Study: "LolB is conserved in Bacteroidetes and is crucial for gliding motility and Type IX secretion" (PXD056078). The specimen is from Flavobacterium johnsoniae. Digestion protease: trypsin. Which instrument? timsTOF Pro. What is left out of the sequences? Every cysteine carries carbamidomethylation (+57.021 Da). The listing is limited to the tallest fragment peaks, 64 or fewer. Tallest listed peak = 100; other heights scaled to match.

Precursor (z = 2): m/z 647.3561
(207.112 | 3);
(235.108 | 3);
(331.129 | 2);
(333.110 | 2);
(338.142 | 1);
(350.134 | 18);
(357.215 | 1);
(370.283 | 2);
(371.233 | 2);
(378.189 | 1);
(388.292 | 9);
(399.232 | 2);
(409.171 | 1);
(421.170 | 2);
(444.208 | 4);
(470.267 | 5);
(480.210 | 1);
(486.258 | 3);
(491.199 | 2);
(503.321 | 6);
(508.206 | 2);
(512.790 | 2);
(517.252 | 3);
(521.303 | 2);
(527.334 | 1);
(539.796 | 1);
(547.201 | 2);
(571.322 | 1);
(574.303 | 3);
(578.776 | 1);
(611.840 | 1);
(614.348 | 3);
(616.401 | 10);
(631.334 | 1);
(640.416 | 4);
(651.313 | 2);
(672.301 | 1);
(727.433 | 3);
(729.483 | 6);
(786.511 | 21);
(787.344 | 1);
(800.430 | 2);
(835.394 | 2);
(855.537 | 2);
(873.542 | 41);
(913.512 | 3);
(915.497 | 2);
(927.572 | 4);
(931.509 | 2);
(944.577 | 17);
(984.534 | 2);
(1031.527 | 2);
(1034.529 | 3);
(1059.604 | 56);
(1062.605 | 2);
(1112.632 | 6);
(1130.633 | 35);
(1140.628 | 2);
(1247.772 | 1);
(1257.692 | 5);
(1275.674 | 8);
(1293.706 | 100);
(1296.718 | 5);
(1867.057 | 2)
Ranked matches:
1. YADASGLLDKLK 99%
Elemental formula: C58H96N14O19
Calculated monoisotopic mass: 1292.6976 Da
Intensity explained: 78%
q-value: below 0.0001
Fragment ions:
(207.112 | 3) <a2>;
(235.108 | 3) <b2>;
(331.129 | 2) <n/a>;
(333.110 | 2) <n/a>;
(338.142 | 1) <n/a>;
(350.134 | 18) <b3>;
(357.215 | 1) <int LDK>;
(370.283 | 2) <y3-H2O>;
(371.233 | 2) <n/a>;
(378.189 | 1) <n/a>;
(388.292 | 9) <y3>;
(399.232 | 2) <n/a>;
(409.171 | 1) <n/a>;
(421.170 | 2) <b4>;
(444.208 | 4) <n/a>;
(470.267 | 5) <n/a>;
(480.210 | 1) <a5>;
(486.258 | 3) <n/a>;
(491.199 | 2) <n/a>;
(503.321 | 6) <y4>;
(508.206 | 2) <b5>;
(512.790 | 2) <n/a>;
(517.252 | 3) <n/a>;
(521.303 | 2) <y10-H2O^2+>;
(527.334 | 1) <n/a>;
(539.796 | 1) <n/a>;
(547.201 | 2) <n/a>;
(571.322 | 1) <n/a>;
(574.303 | 3) <b11^2+>;
(578.776 | 1) <n/a>;
(611.840 | 1) <n/a>;
(614.348 | 3) <n/a>;
(616.401 | 10) <y5>;
(631.334 | 1) <n/a>;
(640.416 | 4) <n/a>;
(651.313 | 2) <n/a>;
(672.301 | 1) <n/a>;
(727.433 | 3) <n/a>;
(729.483 | 6) <y6>;
(786.511 | 21) <y7>;
(787.344 | 1) <n/a>;
(800.430 | 2) <n/a>;
(835.394 | 2) <n/a>;
(855.537 | 2) <y8-H2O>;
(873.542 | 41) <y8>;
(913.512 | 3) <n/a>;
(915.497 | 2) <n/a>;
(927.572 | 4) <n/a>;
(931.509 | 2) <n/a>;
(944.577 | 17) <y9>;
(984.534 | 2) <n/a>;
(1031.527 | 2) <n/a>;
(1034.529 | 3) <b10>;
(1059.604 | 56) <y10>;
(1062.605 | 2) <n/a>;
(1112.632 | 6) <y11-H2O>;
(1130.633 | 35) <y11>;
(1140.628 | 2) <n/a>;
(1247.772 | 1) <n/a>;
(1257.692 | 5) <n/a>;
(1275.674 | 8) <n/a>;
(1293.706 | 100) <p>;
(1296.718 | 5) <n/a>;
(1867.057 | 2) <n/a>